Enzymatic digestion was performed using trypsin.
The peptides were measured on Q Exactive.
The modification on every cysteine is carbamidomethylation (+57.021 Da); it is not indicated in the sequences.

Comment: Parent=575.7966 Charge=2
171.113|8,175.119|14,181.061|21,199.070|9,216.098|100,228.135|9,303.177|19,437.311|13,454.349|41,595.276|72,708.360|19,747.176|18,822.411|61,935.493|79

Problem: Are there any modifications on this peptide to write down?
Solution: Modifications to report: none.

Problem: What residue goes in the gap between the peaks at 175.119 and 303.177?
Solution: The step is 128.058; glutamine (Q) has residue mass 128.059 and matches it.

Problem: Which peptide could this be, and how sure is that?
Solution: SQLNIYEQR
Estimated confidence: almost certain
Close rivals: none

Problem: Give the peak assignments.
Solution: 175.119 y1, 199.070 b2-NH3, 216.098 b2, 228.135 internal LN, 303.177 y2, 595.276 y4, 708.360 y5, 822.411 y6, 935.493 y7